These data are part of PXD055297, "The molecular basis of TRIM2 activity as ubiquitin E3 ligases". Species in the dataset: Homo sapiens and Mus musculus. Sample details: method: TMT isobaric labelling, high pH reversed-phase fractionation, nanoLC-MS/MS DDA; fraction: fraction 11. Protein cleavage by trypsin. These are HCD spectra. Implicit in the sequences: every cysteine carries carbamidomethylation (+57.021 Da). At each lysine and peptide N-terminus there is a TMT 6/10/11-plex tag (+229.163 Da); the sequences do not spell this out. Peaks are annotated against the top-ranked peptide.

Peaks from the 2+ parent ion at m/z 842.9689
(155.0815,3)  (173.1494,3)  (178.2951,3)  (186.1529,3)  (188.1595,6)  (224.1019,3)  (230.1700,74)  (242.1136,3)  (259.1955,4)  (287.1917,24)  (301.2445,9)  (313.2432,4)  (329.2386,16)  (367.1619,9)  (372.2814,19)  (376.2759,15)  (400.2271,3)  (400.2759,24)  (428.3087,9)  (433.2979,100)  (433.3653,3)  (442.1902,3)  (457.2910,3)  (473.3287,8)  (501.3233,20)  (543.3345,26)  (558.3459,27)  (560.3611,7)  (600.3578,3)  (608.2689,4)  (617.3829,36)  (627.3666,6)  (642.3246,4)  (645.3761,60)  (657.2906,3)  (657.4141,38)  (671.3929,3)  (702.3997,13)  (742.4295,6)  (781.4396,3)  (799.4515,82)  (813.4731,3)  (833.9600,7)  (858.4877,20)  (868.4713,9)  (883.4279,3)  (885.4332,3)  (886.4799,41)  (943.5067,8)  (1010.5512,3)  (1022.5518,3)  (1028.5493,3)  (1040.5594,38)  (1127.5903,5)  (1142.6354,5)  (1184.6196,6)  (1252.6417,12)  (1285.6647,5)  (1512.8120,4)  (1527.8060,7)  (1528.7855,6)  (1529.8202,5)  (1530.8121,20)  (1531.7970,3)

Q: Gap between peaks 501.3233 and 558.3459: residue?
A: Gap of 57.0226 observed, consistent with residue mass 57.0215 for glycine (G).

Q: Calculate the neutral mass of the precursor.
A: 1683.923 Da; that is (m/z − 1.00728) times 2.

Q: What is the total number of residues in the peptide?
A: Residue count: 14.

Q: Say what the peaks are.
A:
* 376.2759 = y1
* 433.2979 = y2
* 702.3997 = y5
* 943.5067 = y8
* 1127.5903 = y10
* 1184.6196 = y11
* 1285.6647 = y12
* 287.1917 = b1
* 400.2759 = b2
* 501.3233 = b3
* 558.3459 = b4
* 645.3761 = b5
* 742.4295 = b6
* 799.4515 = b7
* 886.4799 = b8
* 1040.5594 = b10
* 1252.6417 = b12
* 627.3666 = b5-H2O
* 781.4396 = b7-H2O
* 868.4713 = b8-H2O
* 1022.5518 = b10-H2O
* 259.1955 = a1
* 372.2814 = a2
* 473.3287 = a3
* 617.3829 = a5
* 858.4877 = a8
* 833.9600 = precursor-H2O^2
* 155.0815 = internal-PG
* 224.1019 = internal-GSP-H2O
* 242.1136 = internal-GSP
* 367.1619 = internal-PGPD
* 230.1700 = cleaved tag

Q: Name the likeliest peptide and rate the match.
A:
#1 GLTGSPGSPGPDGK: 99%

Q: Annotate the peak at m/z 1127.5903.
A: m/z 1127.5903: y10, the last 10 residues (SPGSPGPDGK), charge 1+.

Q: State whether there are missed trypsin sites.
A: No missed sites.

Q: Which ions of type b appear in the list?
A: b1, b2, b3, b4, b5, b6, b7, b8, b10 and b12.